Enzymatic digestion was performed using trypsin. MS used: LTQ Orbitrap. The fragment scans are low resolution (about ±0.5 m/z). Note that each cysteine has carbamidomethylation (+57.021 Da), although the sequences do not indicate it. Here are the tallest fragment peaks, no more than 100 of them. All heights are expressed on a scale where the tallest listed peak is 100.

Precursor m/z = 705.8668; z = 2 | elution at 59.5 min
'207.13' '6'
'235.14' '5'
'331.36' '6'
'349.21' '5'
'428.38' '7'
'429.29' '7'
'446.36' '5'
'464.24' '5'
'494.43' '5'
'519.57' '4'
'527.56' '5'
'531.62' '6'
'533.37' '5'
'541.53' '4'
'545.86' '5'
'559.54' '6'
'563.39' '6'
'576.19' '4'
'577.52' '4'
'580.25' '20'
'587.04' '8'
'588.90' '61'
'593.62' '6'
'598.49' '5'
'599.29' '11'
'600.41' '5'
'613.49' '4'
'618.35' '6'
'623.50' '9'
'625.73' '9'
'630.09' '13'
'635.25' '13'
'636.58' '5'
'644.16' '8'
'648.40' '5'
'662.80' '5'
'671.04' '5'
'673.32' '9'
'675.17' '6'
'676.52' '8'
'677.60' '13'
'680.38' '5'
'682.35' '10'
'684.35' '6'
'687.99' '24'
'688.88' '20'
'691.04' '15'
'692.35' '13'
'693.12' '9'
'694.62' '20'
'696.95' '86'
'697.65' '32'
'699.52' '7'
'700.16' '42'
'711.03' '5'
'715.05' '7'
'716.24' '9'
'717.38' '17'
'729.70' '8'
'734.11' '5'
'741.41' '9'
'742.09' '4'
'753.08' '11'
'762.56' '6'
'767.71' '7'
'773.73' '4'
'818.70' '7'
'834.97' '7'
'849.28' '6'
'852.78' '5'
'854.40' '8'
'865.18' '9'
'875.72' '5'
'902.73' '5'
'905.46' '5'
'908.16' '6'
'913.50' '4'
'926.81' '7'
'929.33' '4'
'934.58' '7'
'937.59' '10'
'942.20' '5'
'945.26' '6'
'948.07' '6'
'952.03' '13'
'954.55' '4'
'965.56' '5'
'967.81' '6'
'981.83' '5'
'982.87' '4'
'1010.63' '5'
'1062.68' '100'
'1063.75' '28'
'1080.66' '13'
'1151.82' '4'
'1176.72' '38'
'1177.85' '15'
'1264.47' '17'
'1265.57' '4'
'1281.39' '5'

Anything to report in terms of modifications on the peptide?
The answer is no.

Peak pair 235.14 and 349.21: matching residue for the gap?
Subtraction gives 114.07, which matches the residue mass of asparagine (N) (114.04).

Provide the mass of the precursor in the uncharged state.
A neutral mass of 1409.719 Da follows from (m/z − 1.00728) × 2.

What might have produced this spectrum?
SFNPFTSALDALK (confidence 99%)

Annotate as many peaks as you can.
{"207.13": "a2", "235.14": "b2", "349.21": "b3", "559.54": "y5", "576.19": "b5-NH3", "588.90": "y11^2+", "613.49": "y6-NH3", "676.52": "b6-H2O", "694.62": "b6", "696.95": "p-H2O^2+", "699.52": "y7-H2O", "717.38": "y7", "937.59": "a9", "1062.68": "y10", "1063.75": "y10 isotope", "1080.66": "b10", "1176.72": "y11", "1177.85": "y11 isotope", "1264.47": "b12", "1265.57": "b12 isotope"}

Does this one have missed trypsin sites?
Zero missed sites.

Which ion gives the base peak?
The peak at m/z 1062.68 is assigned to y10, which represents the last 10 residues (PFTSALDALK), charge 1+.

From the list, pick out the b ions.
b2, b3, b6, b10 and b12.